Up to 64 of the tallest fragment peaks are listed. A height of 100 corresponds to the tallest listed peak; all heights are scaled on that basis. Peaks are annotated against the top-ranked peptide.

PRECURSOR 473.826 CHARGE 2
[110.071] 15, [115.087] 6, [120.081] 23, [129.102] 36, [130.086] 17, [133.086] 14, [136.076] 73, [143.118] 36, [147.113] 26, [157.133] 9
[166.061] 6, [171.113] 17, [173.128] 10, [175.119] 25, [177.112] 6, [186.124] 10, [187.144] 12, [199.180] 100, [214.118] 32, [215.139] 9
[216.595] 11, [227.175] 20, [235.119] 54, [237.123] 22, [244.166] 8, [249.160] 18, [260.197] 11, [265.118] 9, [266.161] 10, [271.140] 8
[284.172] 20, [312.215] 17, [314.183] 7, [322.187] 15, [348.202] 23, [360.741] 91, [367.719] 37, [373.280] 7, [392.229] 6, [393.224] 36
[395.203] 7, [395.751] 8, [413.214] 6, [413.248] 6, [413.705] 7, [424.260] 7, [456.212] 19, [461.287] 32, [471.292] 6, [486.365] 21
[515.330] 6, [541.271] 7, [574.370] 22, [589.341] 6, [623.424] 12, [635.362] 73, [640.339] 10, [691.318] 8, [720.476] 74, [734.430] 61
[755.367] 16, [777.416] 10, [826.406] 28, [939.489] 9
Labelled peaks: imm H at 110.07; y1-H2O at 129.10; y1-NH3 at 130.09; y1 at 147.11; a2 at 199.18; b2 at 227.18; y2 at 260.20; y5(2+) at 312.22; int. LPH at 348.20; y6(2+) at 360.74; y3 at 373.28; b4 at 461.29; y4 at 486.37; b5 at 574.37; y5 at 623.42; y6 at 720.48
Interpretation: LLPHIIIK
Estimated confidence: 0.99
Theoretical neutral mass: 945.6375 Da
Matched intensity: 38%
Cleavages seen: 6 of 7
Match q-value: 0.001
Source protein: DNA-directed RNA polymerases I and III subunit RPAC1 (A0A0F7SXM6)
Taxon: Phaffia rhodozyma

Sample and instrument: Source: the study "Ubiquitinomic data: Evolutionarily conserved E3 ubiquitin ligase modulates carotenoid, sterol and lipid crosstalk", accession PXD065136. Sample organism: Phaffia rhodozyma. Sample conditions: strain: CBS 6938; genotype: wild type; material: cells; time: 12 h culture; extract: K-ε-GG ubiquitin remnant peptide enrichment. Peptides were generated by digestion with trypsin. These are HCD spectra acquired on Q Exactive HF-X.